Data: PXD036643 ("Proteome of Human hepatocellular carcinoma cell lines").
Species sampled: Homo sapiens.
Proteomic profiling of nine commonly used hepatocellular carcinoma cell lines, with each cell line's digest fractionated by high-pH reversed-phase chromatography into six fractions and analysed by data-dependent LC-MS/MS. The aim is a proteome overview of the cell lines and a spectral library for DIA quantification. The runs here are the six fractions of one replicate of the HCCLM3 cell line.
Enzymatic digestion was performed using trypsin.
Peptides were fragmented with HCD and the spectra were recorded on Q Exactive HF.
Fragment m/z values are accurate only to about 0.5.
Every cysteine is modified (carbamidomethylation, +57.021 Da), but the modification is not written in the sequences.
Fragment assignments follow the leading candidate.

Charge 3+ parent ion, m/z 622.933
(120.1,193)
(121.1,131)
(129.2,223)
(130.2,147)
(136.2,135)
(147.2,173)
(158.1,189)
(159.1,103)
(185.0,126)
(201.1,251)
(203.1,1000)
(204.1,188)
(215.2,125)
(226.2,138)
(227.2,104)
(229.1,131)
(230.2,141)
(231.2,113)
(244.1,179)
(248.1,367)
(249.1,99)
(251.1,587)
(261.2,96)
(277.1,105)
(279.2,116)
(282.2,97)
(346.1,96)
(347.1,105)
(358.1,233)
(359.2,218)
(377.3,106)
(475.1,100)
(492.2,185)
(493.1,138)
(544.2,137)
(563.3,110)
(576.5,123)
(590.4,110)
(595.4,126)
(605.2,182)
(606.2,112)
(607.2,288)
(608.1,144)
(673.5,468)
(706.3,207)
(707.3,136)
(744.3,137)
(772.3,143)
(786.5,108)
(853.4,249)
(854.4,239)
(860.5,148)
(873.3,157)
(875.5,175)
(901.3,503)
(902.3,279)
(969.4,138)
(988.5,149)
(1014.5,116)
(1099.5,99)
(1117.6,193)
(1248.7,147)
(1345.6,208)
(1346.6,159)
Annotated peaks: 147.2 [y1 +K]; 248.1 [y2 +T]; 377.3 [y3 +E]; 492.2 [y4 +D]; 607.2 [y5 +D]; 706.3 [y6 +V]; 853.4 [y7 +F]; 1117.6 [y9 +E(+21.98)I]; 1248.7 [y10 +M]; 1345.6 [y11 +P]; 673.5 [y11 2+]; 860.5 [y14 2+ +MQD]; 279.2 [b2 +FM]; 901.3 [b7]; 1014.5 [b8 +I]; 1099.5 [y9-H2O]; 261.2 [b2-H2O]; 251.1 [a2]; 120.1 [imm(F)]; 608.1 [y5 M+1]; 902.3 [b7 M+1]; 1346.6 [y11 M+1]
Candidate sequences:
- FMQDPMEIFVDDETK plus a sodium ion in place of a proton (+21.982 Da), site not determined | 90%
From protein: Spliceosome RNA helicase DDX39B (DDX39B, Q13838); Residues: 242-256; Protein's organism: Homo sapiens; Precursor neutral mass: 1865.777 Da